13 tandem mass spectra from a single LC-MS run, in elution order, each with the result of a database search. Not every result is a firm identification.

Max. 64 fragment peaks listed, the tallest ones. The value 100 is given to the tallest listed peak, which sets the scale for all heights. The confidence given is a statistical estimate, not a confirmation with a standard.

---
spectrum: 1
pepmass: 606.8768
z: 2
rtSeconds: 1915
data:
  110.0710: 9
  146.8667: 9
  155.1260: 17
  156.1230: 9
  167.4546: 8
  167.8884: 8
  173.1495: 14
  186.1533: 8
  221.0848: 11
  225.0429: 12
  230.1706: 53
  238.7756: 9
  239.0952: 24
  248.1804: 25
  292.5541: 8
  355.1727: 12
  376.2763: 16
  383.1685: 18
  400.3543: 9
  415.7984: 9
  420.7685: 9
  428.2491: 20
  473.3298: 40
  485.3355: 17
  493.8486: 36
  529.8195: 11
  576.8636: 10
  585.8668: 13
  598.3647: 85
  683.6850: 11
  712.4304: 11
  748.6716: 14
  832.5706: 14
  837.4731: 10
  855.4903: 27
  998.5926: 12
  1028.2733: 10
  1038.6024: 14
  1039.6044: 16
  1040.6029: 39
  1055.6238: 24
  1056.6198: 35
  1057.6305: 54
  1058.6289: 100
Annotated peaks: H immonium = 110.07 | cleaved tag = 230.17 | y1 = 376.28 | y2 = 473.33 | p-17^2 = 598.36 | b7 = 837.47 | y7-17 = 1040.60 | y7 = 1057.63
ID: [+42.0106]-IHPPRPPK[+229.1629]
Match confidence: more likely than not
Close rivals: none found

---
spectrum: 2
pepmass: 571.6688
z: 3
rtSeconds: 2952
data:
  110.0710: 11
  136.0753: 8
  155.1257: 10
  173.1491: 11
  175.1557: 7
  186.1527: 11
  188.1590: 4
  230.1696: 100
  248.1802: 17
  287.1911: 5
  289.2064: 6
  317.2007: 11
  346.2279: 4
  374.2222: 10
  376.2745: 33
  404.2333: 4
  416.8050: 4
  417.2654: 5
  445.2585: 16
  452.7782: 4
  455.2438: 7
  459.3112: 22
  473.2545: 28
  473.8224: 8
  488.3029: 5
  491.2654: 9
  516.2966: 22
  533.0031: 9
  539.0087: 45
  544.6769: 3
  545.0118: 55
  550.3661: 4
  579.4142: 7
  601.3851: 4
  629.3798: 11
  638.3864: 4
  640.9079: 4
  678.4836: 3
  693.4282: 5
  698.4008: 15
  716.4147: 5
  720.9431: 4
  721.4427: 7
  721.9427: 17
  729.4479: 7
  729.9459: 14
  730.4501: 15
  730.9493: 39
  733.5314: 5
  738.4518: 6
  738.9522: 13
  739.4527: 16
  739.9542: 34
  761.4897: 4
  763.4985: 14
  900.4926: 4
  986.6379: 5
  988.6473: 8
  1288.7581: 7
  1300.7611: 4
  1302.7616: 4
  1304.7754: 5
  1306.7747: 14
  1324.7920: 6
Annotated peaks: cleaved tag = 230.17 | a1 = 289.21 | b1 = 317.20 | y1 = 376.27 | b2 = 404.23 | y3^2 = 416.81 | b3-98 = 473.25 | y4^2 = 473.82 | p-98^3 = 539.01 | y2 = 733.53
ID: [+229.1629]-SSS[+79.9663]PVNVK[+229.1629]K[+229.1629]
Match confidence: almost certain
Close rivals: none found
Mods: a TMT 6/10/11-plex tag on the N-terminus, phosphorylation on S3, a TMT 6/10/11-plex tag on K8 and a TMT 6/10/11-plex tag on K9
Backbone bonds with an ion: 6 of 8
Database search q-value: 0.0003
Stretches of unproven order: S3-V5

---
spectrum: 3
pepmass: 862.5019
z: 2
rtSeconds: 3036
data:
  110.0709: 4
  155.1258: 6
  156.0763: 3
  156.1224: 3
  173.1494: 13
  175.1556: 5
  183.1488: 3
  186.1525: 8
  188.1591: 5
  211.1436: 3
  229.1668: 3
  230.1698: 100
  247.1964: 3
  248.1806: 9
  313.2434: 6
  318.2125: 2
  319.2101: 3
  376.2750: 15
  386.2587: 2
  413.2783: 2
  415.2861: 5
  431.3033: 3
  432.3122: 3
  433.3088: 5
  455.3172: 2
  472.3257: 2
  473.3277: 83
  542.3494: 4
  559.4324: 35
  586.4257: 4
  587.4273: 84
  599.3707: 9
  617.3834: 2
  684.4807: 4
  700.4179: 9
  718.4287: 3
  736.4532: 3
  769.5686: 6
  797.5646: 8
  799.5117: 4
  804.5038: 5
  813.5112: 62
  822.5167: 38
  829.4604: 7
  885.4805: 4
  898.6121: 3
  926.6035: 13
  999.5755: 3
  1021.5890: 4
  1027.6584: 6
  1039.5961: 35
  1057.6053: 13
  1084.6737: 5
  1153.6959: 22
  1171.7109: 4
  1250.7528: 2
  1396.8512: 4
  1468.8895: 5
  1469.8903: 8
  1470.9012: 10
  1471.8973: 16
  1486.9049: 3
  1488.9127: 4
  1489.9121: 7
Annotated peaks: PI-28 internal = 183.15 | PI internal = 211.14 | cleaved tag = 230.17 | y1 = 376.28 | y2-18 = 455.32 | y2 = 473.33 | y3-98 = 542.35 | a1 = 559.43 | b1 = 587.43 | y4-98 = 599.37 | b2 = 684.48 | y5-98 = 700.42 | a3 = 769.57 | b3 = 797.56 | p-98^2 = 813.51 | y6-98 = 829.46 | a4 = 898.61 | b4 = 926.60 | b5 = 1027.66 | y8-98 = 1039.60 | b6 = 1084.67 | b7-98 = 1153.70 | b8-98 = 1250.75
ID: [+229.1629]-K[+229.1629]PIETGS[+79.9663]PK[+229.1629]
Match confidence: almost certain
Close rivals: none found
Mods: a TMT 6/10/11-plex tag on the N-terminus, a TMT 6/10/11-plex tag on K1, phosphorylation on S7 and a TMT 6/10/11-plex tag on K9
Backbone bonds with an ion: 8 of 8
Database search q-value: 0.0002
Stretches of unproven order: none

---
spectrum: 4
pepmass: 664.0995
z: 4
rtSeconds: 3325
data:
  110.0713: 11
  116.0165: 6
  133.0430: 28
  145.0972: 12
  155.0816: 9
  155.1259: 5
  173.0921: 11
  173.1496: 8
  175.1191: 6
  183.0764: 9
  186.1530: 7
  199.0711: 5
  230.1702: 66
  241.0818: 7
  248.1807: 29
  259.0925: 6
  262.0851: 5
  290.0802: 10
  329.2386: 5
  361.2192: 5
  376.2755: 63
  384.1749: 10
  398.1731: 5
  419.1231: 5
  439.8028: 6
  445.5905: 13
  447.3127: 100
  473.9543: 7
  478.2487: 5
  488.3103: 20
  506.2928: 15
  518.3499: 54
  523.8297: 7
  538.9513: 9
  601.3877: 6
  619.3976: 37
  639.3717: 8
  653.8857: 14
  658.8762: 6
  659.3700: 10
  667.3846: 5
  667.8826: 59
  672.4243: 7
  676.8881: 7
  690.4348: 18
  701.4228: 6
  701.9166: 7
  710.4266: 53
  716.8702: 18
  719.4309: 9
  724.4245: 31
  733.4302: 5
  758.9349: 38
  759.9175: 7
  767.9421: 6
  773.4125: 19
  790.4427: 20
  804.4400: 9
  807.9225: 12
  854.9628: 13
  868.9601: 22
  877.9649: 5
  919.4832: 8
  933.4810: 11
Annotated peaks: C(cam) immonium = 133.04 | AT-28 internal = 145.10 | AT-18 internal = 155.08 | AT internal = 173.09 | cleaved tag = 230.17 | EE-18 internal = 241.08 | EE internal = 259.09 | C[+57.0215]E-28 internal = 262.09 | C[+57.0215]E internal = 290.08 | y1 = 376.28 | C[+57.0215]EE internal = 419.12 | y2 = 447.31 | b9^3 = 478.25 | b4-98^2 = 488.31 | y3 = 518.35 | b5-98^2 = 523.83 | y4-18 = 601.39 | y4 = 619.40 | b8-98^2 = 639.37 | b9-98^2 = 667.88 | y5-18 = 672.42 | y5 = 690.43 | b9^2 = 716.87 | b10-98^2 = 724.42 | b10^2 = 773.41 | b11-98^2 = 804.44 | b12-98^2 = 868.96 | b13-98^2 = 933.48
ID: [+229.1629]-RK[+229.1629]YS[+79.9663]ASSGGLC[+57.0215]EEATAAK[+229.1629]
Match confidence: almost certain
Close rivals: none found
Mods: a TMT 6/10/11-plex tag on the N-terminus, a TMT 6/10/11-plex tag on K2, phosphorylation on S4, carbamidomethylation on C11 and a TMT 6/10/11-plex tag on K18
Backbone bonds with an ion: 7 of 17
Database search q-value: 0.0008
Stretches of unproven order: R1-G9, C11-E13

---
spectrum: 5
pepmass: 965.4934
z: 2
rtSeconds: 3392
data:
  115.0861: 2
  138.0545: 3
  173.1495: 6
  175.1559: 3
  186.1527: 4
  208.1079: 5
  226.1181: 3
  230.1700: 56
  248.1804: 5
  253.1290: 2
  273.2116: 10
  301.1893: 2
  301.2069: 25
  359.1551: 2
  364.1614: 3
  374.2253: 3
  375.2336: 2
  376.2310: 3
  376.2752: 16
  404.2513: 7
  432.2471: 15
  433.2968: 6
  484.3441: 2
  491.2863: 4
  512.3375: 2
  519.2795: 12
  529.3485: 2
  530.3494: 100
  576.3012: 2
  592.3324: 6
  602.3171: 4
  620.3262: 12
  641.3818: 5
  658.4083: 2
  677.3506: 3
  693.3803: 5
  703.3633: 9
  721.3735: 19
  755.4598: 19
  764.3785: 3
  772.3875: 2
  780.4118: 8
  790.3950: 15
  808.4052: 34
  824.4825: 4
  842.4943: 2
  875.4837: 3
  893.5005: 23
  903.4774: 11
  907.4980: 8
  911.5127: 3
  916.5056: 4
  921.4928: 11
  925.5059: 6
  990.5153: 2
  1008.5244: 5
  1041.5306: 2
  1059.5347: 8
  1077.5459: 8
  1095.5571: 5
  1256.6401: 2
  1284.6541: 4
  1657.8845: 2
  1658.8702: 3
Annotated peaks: PQ internal = 226.12 | cleaved tag = 230.17 | a1 = 273.21 | b1 = 301.21 | y1 = 376.28 | a2 = 404.25 | b2 = 432.25 | y2 = 433.30 | a3 = 491.29 | y3-18 = 512.34 | b3 = 519.28 | y3 = 530.35 | a4 = 592.33 | b4-18 = 602.32 | b4 = 620.33 | y4-17 = 641.38 | y4 = 658.41 | a5 = 693.38 | b5-18 = 703.36 | b5 = 721.37 | y5 = 755.46 | a6 = 780.41 | b6-18 = 790.40 | b6 = 808.41 | y6-98 = 824.48 | a7 = 893.50 | b7-18 = 903.48 | y7-98 = 911.51 | p-98^2 = 916.51 | b7 = 921.49 | b8-18 = 990.52 | b8 = 1008.52 | b9-98 = 1077.55
ID: [+229.1629]-AMSTTSISS[+79.9663]PQPGK[+229.1629]
Match confidence: highly likely
Close rivals: [+229.1629]-AMSTTSIS[+79.9663]SPQPGK[+229.1629], less likely
These differ only in where the modification sits.
Mods: a TMT 6/10/11-plex tag on the N-terminus, phosphorylation on S9 and a TMT 6/10/11-plex tag on K14
Backbone bonds with an ion: 13 of 13
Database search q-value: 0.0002
Stretches of unproven order: none

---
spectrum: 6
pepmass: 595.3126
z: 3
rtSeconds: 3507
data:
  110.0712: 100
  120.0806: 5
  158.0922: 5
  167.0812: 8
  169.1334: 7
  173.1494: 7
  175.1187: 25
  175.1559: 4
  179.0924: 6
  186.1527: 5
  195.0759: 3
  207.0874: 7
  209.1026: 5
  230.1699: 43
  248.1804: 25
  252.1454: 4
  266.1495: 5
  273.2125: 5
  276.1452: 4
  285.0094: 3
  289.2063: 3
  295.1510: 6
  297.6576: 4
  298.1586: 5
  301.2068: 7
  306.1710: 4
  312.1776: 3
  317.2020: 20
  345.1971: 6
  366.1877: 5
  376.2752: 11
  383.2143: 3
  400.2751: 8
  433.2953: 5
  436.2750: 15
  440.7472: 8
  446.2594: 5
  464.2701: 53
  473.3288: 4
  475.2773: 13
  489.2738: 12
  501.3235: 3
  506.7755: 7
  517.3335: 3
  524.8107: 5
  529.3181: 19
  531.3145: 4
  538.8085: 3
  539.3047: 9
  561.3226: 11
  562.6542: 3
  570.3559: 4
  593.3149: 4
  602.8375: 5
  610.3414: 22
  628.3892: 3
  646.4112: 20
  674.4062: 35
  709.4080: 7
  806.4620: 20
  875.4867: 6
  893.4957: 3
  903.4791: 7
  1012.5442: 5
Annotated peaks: H immonium = 110.07 | F immonium = 120.08 | y1-17 = 158.09 | y1 = 175.12 | AH internal = 209.10 | cleaved tag = 230.17 | a1 = 289.21 | y2-17 = 295.15 | y2 = 312.18 | b1 = 317.20 | y3-17 = 366.19 | y3 = 383.21 | a2 = 436.28 | b6-98^2 = 440.75 | b2-18 = 446.26 | b2 = 464.27 | b7-98^2 = 489.27 | y10-98^2 = 506.78 | b8-98^2 = 538.81 | y5 = 539.30 | b3 = 561.32 | p-98^3 = 562.65 | y6-17 = 593.31 | b10-98^2 = 602.84 | y6 = 610.34 | a4 = 646.41 | b4 = 674.41 | y7 = 709.41 | y8 = 806.46 | y9-98 = 875.49 | y10-98 = 1012.54
ID: [+229.1629]-SFPLHS[+79.9663]PVAGVAHR
Match confidence: almost certain
Close rivals: none found
Mods: a TMT 6/10/11-plex tag on the N-terminus and phosphorylation on S6
Backbone bonds with an ion: 11 of 13
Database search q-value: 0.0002
Stretches of unproven order: H5-S6, G10-V11

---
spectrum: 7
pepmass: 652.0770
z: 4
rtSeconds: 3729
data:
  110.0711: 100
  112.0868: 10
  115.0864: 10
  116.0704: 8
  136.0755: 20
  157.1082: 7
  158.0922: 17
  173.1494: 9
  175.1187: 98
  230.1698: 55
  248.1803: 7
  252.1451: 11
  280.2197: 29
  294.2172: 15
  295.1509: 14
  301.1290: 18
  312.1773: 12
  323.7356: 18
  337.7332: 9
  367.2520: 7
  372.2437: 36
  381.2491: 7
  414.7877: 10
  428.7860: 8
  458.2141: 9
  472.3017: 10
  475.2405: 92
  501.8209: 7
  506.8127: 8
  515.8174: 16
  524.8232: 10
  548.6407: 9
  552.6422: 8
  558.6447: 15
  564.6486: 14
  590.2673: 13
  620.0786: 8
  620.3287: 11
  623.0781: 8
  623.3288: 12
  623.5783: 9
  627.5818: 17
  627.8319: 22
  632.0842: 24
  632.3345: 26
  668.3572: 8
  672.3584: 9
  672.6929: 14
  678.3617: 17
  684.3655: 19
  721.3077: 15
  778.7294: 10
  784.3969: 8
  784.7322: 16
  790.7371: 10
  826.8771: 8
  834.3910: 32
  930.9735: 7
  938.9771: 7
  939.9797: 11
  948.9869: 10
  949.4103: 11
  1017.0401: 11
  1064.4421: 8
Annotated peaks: H immonium = 110.07 | R-17 immonium = 112.09 | Y immonium = 136.08 | y1-18 = 157.11 | y1-17 = 158.09 | y1 = 175.12 | cleaved tag = 230.17 | b1^2 = 294.22 | y2-17 = 295.15 | YH internal = 301.13 | y2 = 312.18 | b2^2 = 337.73 | b3-98^2 = 372.24 | b4-98^2 = 428.79 | y3-17 = 458.21 | b5-98^2 = 472.30 | y3 = 475.24 | b6-98^2 = 515.82 | y4 = 590.27 | p-98^4 = 627.58 | p-98^4 13C = 627.83 | b9-18^2 = 684.37 | y5 = 721.31 | y6 = 834.39 | y7 = 949.41 | b15-98^2 = 1017.04 | y8 = 1064.44
ID: [+229.1629]-K[+229.1629]SS[+79.9663]ISSISGRDDLMDYHR
Match confidence: more likely than not
Close rivals: [+229.1629]-K[+229.1629]SSIS[+79.9663]SISGRDDLMDYHR, less likely; [+229.1629]-K[+229.1629]S[+79.9663]SISSISGRDDLMDYHR, less likely
These differ only in where the modification sits.

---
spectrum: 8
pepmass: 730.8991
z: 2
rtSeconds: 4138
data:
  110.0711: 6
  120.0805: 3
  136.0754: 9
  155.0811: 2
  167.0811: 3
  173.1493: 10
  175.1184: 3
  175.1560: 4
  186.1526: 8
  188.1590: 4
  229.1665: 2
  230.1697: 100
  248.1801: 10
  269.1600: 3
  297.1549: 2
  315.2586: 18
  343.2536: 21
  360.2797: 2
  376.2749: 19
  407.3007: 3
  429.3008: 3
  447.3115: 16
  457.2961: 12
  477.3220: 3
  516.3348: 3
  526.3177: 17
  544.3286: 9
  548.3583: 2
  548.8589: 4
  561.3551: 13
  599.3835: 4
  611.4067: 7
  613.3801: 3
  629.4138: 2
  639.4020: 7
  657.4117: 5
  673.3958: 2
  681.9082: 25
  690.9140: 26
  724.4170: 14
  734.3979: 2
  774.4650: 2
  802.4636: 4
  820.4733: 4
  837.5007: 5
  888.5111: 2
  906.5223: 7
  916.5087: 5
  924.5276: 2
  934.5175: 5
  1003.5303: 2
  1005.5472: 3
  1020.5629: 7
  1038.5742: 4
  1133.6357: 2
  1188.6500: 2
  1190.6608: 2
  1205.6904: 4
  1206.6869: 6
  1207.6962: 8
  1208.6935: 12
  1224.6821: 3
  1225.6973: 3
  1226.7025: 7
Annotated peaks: Y immonium = 136.08 | cleaved tag = 230.17 | a1 = 315.26 | b1 = 343.25 | y1 = 376.27 | a2 = 429.30 | y2 = 447.31 | b2 = 457.30 | b3-98 = 526.32 | y3-17 = 544.33 | y3 = 561.36 | b4-98 = 639.40 | p-98^2 = 681.91 | y4 = 724.42 | b5-98 = 802.46 | y5-17 = 820.47 | y5 = 837.50 | y6-98 = 906.52 | b6-98 = 916.51 | y7-98 = 1020.56
ID: [+229.1629]-INS[+79.9663]IYNAK[+229.1629]
Match confidence: almost certain
Close rivals: none found
Mods: a TMT 6/10/11-plex tag on the N-terminus, phosphorylation on S3 and a TMT 6/10/11-plex tag on K8
Backbone bonds with an ion: 7 of 7
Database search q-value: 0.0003
Stretches of unproven order: none

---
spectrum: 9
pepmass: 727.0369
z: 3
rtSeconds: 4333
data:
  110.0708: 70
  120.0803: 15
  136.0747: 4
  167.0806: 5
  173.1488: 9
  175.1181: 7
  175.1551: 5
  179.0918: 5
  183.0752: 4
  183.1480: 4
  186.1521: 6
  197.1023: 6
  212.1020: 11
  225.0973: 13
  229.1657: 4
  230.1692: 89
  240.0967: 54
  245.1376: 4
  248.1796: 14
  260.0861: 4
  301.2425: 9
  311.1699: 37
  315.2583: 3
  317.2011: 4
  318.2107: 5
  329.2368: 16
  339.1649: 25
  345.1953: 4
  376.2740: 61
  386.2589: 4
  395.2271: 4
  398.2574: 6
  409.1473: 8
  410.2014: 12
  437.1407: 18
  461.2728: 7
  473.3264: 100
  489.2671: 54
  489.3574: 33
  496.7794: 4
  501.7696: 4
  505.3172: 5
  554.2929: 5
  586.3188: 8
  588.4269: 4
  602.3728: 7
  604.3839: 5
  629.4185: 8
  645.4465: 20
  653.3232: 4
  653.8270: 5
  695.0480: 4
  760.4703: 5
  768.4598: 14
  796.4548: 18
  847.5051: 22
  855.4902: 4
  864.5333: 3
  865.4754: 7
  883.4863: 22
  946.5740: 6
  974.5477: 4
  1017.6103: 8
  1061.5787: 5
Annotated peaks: H immonium = 110.07 | F immonium = 120.08 | SH-28 internal = 197.10 | SH internal = 225.10 | cleaved tag = 230.17 | a1 = 301.24 | b1 = 329.24 | y1 = 376.27 | PPLS internal = 395.23 | a2 = 461.27 | y2 = 473.33 | b2 = 489.27 | b7-18^2 = 501.77 | b8^2 = 554.29 | b3 = 586.32 | y4 = 629.42 | b10-98^2 = 653.32 | b10-98^2 13C = 653.83 | a5 = 768.46 | b5 = 796.45 | a6 = 855.49 | b6-18 = 865.48 | b6 = 883.49 | y7-98 = 974.55 | y8-98 = 1061.58
ID: [+229.1629]-VC[+57.0215]PPLSHSES[+79.9663]FGVPK[+229.1629]
Match confidence: highly likely
Close rivals: [+229.1629]-VC[+57.0215]PPLSHS[+79.9663]ESFGVPK[+229.1629], less likely
These differ only in where the modification sits.
Mods: a TMT 6/10/11-plex tag on the N-terminus, carbamidomethylation on C2, phosphorylation on S10 and a TMT 6/10/11-plex tag on K15
Backbone bonds with an ion: 9 of 14
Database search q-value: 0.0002
Stretches of unproven order: P4-L5, H7-S8, E9-F11, G12-V13

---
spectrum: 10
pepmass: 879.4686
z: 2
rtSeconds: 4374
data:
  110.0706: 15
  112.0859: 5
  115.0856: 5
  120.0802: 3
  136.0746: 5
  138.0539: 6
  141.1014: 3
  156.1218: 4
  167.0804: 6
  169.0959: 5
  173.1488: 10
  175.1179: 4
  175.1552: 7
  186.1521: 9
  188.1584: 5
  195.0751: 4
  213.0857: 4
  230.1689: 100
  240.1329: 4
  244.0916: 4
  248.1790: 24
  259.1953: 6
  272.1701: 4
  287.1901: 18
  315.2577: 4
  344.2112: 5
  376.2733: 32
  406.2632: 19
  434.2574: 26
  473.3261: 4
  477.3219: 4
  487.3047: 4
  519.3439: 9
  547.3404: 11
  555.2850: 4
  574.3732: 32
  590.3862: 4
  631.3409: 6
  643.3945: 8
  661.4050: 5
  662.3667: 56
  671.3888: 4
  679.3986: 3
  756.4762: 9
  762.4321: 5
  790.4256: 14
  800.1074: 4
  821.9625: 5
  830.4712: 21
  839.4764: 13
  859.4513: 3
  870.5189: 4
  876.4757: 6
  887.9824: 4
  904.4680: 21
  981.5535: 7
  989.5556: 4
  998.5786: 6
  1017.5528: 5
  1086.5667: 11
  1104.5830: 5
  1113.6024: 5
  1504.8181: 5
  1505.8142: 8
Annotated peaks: F immonium = 120.08 | cleaved tag = 230.17 | DQ internal = 244.09 | a1 = 259.20 | b1 = 287.19 | y1 = 376.27 | a2 = 406.26 | b2 = 434.26 | y2 = 477.32 | a3 = 519.34 | b3 = 547.34 | y3 = 574.37 | y4-98 = 643.39 | b4 = 662.37 | y5-98 = 756.48 | a5 = 762.43 | b5 = 790.43 | p-98^2 = 830.47 | y6-98 = 870.52 | a6 = 876.48 | b6 = 904.47 | a7 = 989.56 | y7-98 = 998.58 | b7 = 1017.55 | b8-98 = 1086.57 | y8-98 = 1113.60
ID: [+229.1629]-GFIDQNLS[+79.9663]PTK[+229.1629]
Match confidence: almost certain
Close rivals: none found
Mods: a TMT 6/10/11-plex tag on the N-terminus, phosphorylation on S8 and a TMT 6/10/11-plex tag on K11
Backbone bonds with an ion: 10 of 10
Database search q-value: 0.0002
Stretches of unproven order: none

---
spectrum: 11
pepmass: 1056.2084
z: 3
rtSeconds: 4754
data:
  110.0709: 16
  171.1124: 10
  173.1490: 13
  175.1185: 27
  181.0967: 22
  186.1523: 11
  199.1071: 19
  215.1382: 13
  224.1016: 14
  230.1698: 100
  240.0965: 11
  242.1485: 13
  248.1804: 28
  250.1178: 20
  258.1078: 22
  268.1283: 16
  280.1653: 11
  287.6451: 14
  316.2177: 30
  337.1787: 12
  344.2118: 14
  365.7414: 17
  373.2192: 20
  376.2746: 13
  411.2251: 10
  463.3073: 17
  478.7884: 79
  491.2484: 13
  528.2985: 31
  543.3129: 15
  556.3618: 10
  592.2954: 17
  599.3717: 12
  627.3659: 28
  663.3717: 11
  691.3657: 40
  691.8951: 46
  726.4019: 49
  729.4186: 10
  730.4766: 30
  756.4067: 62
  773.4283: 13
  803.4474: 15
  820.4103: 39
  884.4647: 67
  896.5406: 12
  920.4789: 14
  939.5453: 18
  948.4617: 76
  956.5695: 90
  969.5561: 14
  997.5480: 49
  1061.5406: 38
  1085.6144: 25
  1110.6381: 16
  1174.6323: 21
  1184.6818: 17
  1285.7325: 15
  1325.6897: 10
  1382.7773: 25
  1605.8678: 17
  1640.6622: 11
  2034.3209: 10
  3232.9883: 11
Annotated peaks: PT-28 internal = 171.11 | y1 = 175.12 | PT-18 internal = 181.10 | PT internal = 199.11 | LT internal = 215.14 | cleaved tag = 230.17 | EQ-18 internal = 240.10 | QL internal = 242.15 | EQ internal = 258.11 | a1 = 316.22 | b1 = 344.21 | y4^2 = 365.74 | y3 = 373.22 | y6^2 = 478.79 | b2 = 491.25 | b3-64 = 528.30 | y7^2 = 543.31 | K[+229.1629]PT internal = 556.36 | b3 = 592.30 | b4-64 = 627.37 | a4 = 663.37 | b4 = 691.37 | y10^2 = 691.90 | y11-98^2 = 726.40 | y4 = 730.48 | b5-64 = 756.41 | b5 = 820.41 | b6-64 = 884.46 | y6-17 = 939.55 | b6 = 948.46 | y6 = 956.57 | b7-64 = 997.55 | b7 = 1061.54 | y7 = 1085.61 | b8-64 = 1110.64 | b8 = 1174.63 | y8 = 1184.68 | y9 = 1285.73 | y10 = 1382.78
ID: [+229.1629]-NM[+15.9949]TVEQLLTGSPTS[+79.9663]PTVEPEK[+229.1629]PTR
Match confidence: more likely than not
Close rivals: [+229.1629]-NM[+15.9949]TVEQLLTGS[+79.9663]PTSPTVEPEK[+229.1629]PTR, less likely
These differ only in where the modification sits.

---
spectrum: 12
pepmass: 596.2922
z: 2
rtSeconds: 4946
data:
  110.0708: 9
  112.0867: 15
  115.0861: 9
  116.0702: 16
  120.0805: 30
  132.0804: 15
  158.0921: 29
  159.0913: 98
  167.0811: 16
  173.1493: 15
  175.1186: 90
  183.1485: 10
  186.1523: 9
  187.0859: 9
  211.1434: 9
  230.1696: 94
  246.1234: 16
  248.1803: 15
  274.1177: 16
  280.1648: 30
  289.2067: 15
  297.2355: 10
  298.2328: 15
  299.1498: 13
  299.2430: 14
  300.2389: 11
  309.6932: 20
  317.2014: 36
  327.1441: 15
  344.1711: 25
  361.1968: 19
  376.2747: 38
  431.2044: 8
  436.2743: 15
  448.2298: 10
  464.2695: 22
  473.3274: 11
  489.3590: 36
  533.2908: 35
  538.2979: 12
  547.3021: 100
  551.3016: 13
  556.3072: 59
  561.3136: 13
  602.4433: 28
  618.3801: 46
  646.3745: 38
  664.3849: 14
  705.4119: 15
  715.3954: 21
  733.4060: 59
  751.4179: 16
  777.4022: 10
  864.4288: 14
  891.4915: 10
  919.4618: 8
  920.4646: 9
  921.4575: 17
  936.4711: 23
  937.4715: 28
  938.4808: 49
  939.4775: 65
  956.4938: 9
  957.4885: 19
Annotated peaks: R-17 immonium = 112.09 | F immonium = 120.08 | y1-17 = 158.09 | W immonium = 159.09 | y1 = 175.12 | cleaved tag = 230.17 | SW-28 internal = 246.12 | SW internal = 274.12 | a1 = 289.21 | b1 = 317.20 | y2-17 = 344.17 | y2 = 361.20 | y3-17 = 431.20 | a2 = 436.27 | y3 = 448.23 | b2 = 464.27 | b3-98 = 533.29 | p-98^2 = 547.30 | y4 = 561.31 | b4-98 = 646.37 | b5-98 = 733.41 | y6-98 = 777.40
ID: [+229.1629]-SFS[+79.9663]LSWR
Match confidence: almost certain
Close rivals: none found
Mods: a TMT 6/10/11-plex tag on the N-terminus and phosphorylation on S3
Backbone bonds with an ion: 6 of 6
Stretches of unproven order: none

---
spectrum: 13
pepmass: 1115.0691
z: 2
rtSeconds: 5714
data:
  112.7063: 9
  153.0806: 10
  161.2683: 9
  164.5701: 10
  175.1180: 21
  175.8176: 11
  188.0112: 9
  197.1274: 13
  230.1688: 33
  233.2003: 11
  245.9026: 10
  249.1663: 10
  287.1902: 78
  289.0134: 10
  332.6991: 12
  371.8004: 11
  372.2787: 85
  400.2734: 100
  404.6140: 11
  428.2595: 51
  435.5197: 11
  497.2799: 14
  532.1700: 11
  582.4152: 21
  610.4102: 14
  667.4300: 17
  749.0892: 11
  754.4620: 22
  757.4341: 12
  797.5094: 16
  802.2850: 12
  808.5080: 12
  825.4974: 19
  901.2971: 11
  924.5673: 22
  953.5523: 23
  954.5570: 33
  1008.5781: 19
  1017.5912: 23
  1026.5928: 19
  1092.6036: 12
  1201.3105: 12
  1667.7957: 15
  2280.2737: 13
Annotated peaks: y1 = 175.12 | PV internal = 197.13 | cleaved tag = 230.17 | b1 = 287.19 | a2 = 372.28 | b2 = 400.27 | y4 = 428.26 | y5-98 = 497.28 | a4 = 582.42 | b4 = 610.41 | b5 = 667.43 | b6 = 754.46 | y7-98 = 757.43 | a7 = 797.51 | b7 = 825.50 | b8 = 924.57 | y9-98 = 953.55
ID: [+229.1629]-GLPLGSAVSS[+79.9663]PVLFS[+79.9663]PVGR
Match confidence: highly likely
Close rivals: [+229.1629]-GLPLGSAVS[+79.9663]SPVLFS[+79.9663]PVGR, less likely
These differ only in where the modification sits.
Mods: a TMT 6/10/11-plex tag on the N-terminus, phosphorylation on S10 and phosphorylation on S15
Backbone bonds with an ion: 9 of 18
Stretches of unproven order: P3-L4, S9-S15, P16-G18

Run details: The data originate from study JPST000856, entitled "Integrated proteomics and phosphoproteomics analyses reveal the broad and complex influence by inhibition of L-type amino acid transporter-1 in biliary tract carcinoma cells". Species of origin: Homo sapiens. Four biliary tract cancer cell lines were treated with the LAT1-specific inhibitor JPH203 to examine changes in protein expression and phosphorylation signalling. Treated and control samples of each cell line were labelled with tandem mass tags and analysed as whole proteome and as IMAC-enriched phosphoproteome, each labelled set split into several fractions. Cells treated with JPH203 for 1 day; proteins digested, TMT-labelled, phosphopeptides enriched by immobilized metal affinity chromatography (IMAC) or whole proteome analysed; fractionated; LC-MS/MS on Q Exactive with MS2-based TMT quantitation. The sample: strain: HuCCT1; material: biliary tract cancer cells; extract: IMAC phosphopeptide enrichment. Cleavage enzyme: trypsin. Which instrument? Q Exactive.